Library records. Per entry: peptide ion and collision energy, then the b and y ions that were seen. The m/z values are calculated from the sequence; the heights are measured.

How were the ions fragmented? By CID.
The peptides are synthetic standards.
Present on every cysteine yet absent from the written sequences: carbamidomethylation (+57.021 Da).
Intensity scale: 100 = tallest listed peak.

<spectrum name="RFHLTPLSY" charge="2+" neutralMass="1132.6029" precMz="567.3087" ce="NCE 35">
<mass>182.081 269.113 304.177 328.187 376.714 382.197 433.256 441.236 476.772 479.250 554.320 580.298 655.367 693.382 830.441 865.504 952.536</mass>
<y>3.0 17.0 3.0 3.0 5.0 1.0 26.0 7.0 45.0 75.0 24.0 15.0 100.0 2.0 2.0 26.0 4.0</y>
<annotation>"y1" "y2" "b2" "b5(2+)" "b6(2+)" "y3" "b7(2+)" "b3" "b8(2+)" "y4" "b4" "y5" "b5" "y6" "y7" "b7" "b8"</annotation>
</spectrum>

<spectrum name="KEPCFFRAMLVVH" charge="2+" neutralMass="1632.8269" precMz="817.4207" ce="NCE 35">
<mass>255.145 258.145 354.214 467.298 515.228 584.276 640.818 662.297 669.375 688.852 690.352 739.886 753.373 809.365 825.476 965.466 972.545 1036.503 1119.613 1167.544 1279.644 1280.628 1376.697 1379.696 1478.765 1505.739</mass>
<y>6.0 3.0 4.0 3.0 1.0 2.0 7.0 5.0 3.0 100.0 21.0 56.0 24.0 24.0 2.0 3.0 4.0 2.0 3.0 5.0 1.0 7.0 16.0 23.0 45.0 2.0</y>
<annotation>"y2" "b2" "y3" "y4" "b4" "b9(2+)" "b10(2+)" "b5" "y6" "y11(2+)" "b11(2+)" "b12(2+)" "y12(2+)" "b6" "y7" "b7" "y8" "b8" "y9" "b9" "y10" "b10" "y11" "b11" "b12" "y12"</annotation>
</spectrum>

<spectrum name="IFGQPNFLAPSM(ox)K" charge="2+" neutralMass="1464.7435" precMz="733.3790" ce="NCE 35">
<mass>261.160 318.181 446.240 478.233 510.763 543.293 549.270 574.792 603.303 657.336 662.354 676.837 804.404 809.423 917.488 923.466 988.525 1020.518 1148.577 1205.598 1319.645</mass>
<y>10.0 2.0 17.0 42.0 10.0 1.0 18.0 2.0 10.0 2.0 6.0 7.0 5.0 2.0 12.0 2.0 32.0 100.0 1.0 15.0 1.0</y>
<annotation>"b2" "b3" "b4" "y4" "y9(2+)" "b5" "y5" "y10(2+)" "y11(2+)" "b6" "y6" "y12(2+)" "b7" "y7" "b8" "y8" "b9" "y9" "y10" "y11" "b12"</annotation>
</spectrum>

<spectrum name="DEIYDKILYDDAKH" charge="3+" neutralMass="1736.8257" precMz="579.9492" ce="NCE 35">
<mass>235.622 245.077 293.135 355.209 358.161 374.667 431.209 470.236 487.751 521.224 551.798 585.263 609.312 634.806 636.251 690.843 692.319 747.385 748.326 764.346 811.907 861.410 877.430 974.494 990.514</mass>
<y>1.0 22.0 1.0 3.0 6.0 7.0 4.0 5.0 2.0 2.0 6.0 4.0 15.0 2.0 2.0 100.0 23.0 89.0 46.0 3.0 1.0 7.0 11.0 2.0 7.0</y>
<annotation>"y4(2+)" "b2" "y5(2+)" "y3" "b3" "y6(2+)" "y7(2+)" "y4" "y8(2+)" "b4" "y9(2+)" "y5" "y10(2+)" "b10(2+)" "b5" "y11(2+)" "b11(2+)" "y12(2+)" "y6" "b6" "y13(2+)" "y7" "b7" "y8" "b8"</annotation>
</spectrum>

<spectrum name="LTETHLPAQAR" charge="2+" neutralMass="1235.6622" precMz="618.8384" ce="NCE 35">
<mass>374.215 396.727 445.252 447.251 511.773 542.305 562.296 582.288 655.389 695.372 792.425 893.495 991.521 1022.538 1062.558</mass>
<y>1.0 6.0 3.0 11.0 7.0 100.0 12.0 16.0 36.0 37.0 20.0 7.0 1.0 3.0 2.0</y>
<annotation>"y3" "y7(2+)" "y4" "y8(2+)" "y9(2+)" "y5" "y10(2+)" "b5" "y6" "b6" "b7" "y8" "b9" "y9" "b10"</annotation>
</spectrum>

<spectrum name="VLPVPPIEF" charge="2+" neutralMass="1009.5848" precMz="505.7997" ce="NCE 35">
<mass>166.086 213.160 295.129 310.213 408.213 409.281 602.318 603.386 701.387 716.471 798.440 845.513 911.524</mass>
<y>23.0 6.0 9.0 6.0 25.0 100.0 94.0 23.0 2.0 13.0 9.0 39.0 2.0</y>
<annotation>"y1" "b2" "y2" "b3" "y3" "b4" "y5" "b6" "y6" "b7" "y7" "b8" "y8"</annotation>
</spectrum>

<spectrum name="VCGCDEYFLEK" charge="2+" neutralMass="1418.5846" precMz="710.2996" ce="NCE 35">
<mass>260.106 276.155 317.128 389.239 477.158 536.308 592.185 660.765 699.371 828.414 884.291 943.441 1031.360 1103.471 1144.444 1160.493 1273.486 1320.524</mass>
<y>17.0 4.0 2.0 8.0 4.0 12.0 5.0 65.0 10.0 10.0 5.0 15.0 6.0 8.0 9.0 100.0 7.0 2.0</y>
<annotation>"b2" "y2" "b3" "y3" "b4" "y4" "b5" "y10(2+)" "y5" "y6" "b7" "y7" "b8" "y8" "b9" "y9" "b10" "y10"</annotation>
</spectrum>

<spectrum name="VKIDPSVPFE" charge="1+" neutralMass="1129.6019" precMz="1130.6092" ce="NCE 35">
<mass>392.182 456.282 491.250 553.334 640.366 675.335 739.435 790.362 836.488 983.556 1031.541</mass>
<y>21.0 5.0 2.0 5.0 8.0 33.0 100.0 2.0 6.0 27.0 2.0</y>
<annotation>"y3" "b4" "y4" "b5" "b6" "y6" "b7" "y7" "b8" "b9" "y9"</annotation>
</spectrum>

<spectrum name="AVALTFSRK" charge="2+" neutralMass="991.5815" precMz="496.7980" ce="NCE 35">
<mass>171.113 242.150 303.214 319.685 355.234 376.227 390.246 411.745 456.282 461.279 537.314 603.350 638.362 751.446 822.483 846.483</mass>
<y>14.0 27.0 3.0 7.0 6.0 19.0 11.0 100.0 6.0 13.0 39.0 2.0 79.0 26.0 40.0 8.0</y>
<annotation>"b2" "b3" "y2" "y5(2+)" "b4" "y6(2+)" "y3" "y7(2+)" "b5" "y8(2+)" "y4" "b6" "y5" "y6" "y7" "b8"</annotation>
</spectrum>

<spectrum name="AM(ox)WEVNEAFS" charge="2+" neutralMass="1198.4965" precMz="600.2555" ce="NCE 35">
<mass>219.080 253.118 324.155 405.159 453.198 534.202 567.241 633.270 666.309 747.313 795.352 876.356 947.393 981.431 1094.461</mass>
<y>6.7 13.3 5.0 5.0 15.0 31.7 96.7 100.0 13.3 13.3 8.3 18.3 46.7 5.0 6.7</y>
<annotation>"b2" "y2" "y3" "b3" "y4" "b4" "y5" "b5" "y6" "b6" "y7" "b7" "b8" "y8" "b9"</annotation>
</spectrum>